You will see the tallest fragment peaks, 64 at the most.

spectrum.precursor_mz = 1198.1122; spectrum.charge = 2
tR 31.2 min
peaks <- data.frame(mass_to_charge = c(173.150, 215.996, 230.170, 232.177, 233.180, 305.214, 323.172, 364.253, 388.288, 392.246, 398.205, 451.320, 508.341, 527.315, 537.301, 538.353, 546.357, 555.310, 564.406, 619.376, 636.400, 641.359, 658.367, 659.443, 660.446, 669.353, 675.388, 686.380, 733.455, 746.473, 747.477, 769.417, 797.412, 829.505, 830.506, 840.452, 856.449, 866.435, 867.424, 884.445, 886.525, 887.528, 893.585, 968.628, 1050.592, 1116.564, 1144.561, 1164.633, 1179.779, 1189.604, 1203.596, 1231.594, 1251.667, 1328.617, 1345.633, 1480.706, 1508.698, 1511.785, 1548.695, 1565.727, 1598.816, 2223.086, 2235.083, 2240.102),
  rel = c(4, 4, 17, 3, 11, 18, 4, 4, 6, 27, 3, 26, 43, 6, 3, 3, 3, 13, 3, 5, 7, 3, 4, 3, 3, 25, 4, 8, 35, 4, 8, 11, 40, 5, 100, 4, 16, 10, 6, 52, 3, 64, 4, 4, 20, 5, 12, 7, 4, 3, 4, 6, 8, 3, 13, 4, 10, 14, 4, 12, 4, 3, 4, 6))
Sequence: [+304.2071]-SYNQSPYSNYGPPQGK[+304.2071] (confident)
Elemental formula: C95[13C]14H161N23[15N]4O33
Theoretical neutral mass: 2394.2101 Da
Bonds covered: 14 of 15
Protein: Interleukin enhancer-binding factor 3 (ILF3, Q12906)
Residues: 758-773
Species: Homo sapiens
Peptide ends: one end was not made by the enzyme
Residues the ladder does not order: P6-Y7
Fragment annotation:
451.320,y1
508.341,y2
636.400,y3
733.455,y4
830.506,y5
887.528,y6
1050.592,y7
1164.633,y8
1251.667,y9
1511.785,y11
1598.816,y12
392.246,b1
555.310,b2
669.353,b3
797.412,b4
884.445,b5
1144.561,b7
1231.594,b8
1345.633,b9
1508.698,b10
1565.727,b11
619.376,y3-NH3
537.301,b2-H2O
866.435,b5-H2O
867.424,b5-NH3
1328.617,b9-NH3
1548.695,b11-NH3
364.253,a1
527.315,a2
641.359,a3
769.417,a4
856.449,a5
1116.564,a7
1203.596,a8
1480.706,a10
1189.604,parent-NH3^2
323.172,int PPQ
305.214,cleaved tag

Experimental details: The sample originates from Homo sapiens. Recorded for this sample: material: cells; health: childhood B cell precursor acute lymphoblastic leukemia; extract: soluble protein after heat treatment; fraction: 56. Peptides were produced with trypsin as the protease. The measurements used Q Exactive HF as the mass spectrometer and HCD for fragmentation.